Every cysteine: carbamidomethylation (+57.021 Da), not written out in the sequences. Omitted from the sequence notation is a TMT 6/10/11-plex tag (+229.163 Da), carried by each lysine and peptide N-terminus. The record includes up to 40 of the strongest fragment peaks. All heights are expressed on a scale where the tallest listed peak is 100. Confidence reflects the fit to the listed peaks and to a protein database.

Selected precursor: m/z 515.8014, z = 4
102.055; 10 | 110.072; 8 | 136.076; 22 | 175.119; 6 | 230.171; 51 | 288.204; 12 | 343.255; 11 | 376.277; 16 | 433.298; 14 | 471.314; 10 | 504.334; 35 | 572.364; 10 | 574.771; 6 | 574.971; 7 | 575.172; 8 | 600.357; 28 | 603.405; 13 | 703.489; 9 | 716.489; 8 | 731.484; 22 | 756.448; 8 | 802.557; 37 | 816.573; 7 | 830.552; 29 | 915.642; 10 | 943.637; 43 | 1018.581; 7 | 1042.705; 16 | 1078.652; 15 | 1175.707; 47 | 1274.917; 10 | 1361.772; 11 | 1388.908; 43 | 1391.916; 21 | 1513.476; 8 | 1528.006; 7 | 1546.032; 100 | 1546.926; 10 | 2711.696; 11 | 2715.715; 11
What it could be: {"IQEVGEPSKEEK": "99%"}
Chemical formula: C82[13C]12H157N18[15N]3O29 | Theoretical neutral mass: 2059.1770 Da | Mass error: -0.2 ppm | Intensity explained: 29% | Bond coverage: 8 of 11 | Protein's organism: Homo sapiens | Measured neutral mass: 2059.176 Da | Residues whose order the peaks leave open: S8-E11
Annotation: 230.17 = cleaved tag; 1175.71 = y6; 600.36 = b3; 376.28 = y1; 1078.65 = y5; 1361.77 = y8; 343.26 = b1; 572.36 = a3; 471.31 = b2; 102.06 = E immonium; 756.45 = b5

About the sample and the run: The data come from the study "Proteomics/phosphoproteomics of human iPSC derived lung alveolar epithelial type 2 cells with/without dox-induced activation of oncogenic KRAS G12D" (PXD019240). Sample source (organism): Homo sapiens. Experimental condition: strain: iPSC line with NKX2-1 GFP and SFTPC tdTomato reporters; material: iPSC-derived alveolar epithelial type 2 cells; genotype: doxycycline-inducible KRAS G12D in AAVS1; extract: whole proteome; tmt mix: doxycycline vs vehicle. Proteins were proteolysed with trypsin. Instrument | Q Exactive HF-X. Processing: isotope clusters collapsed and converted to charge 1; other peaks left as measured.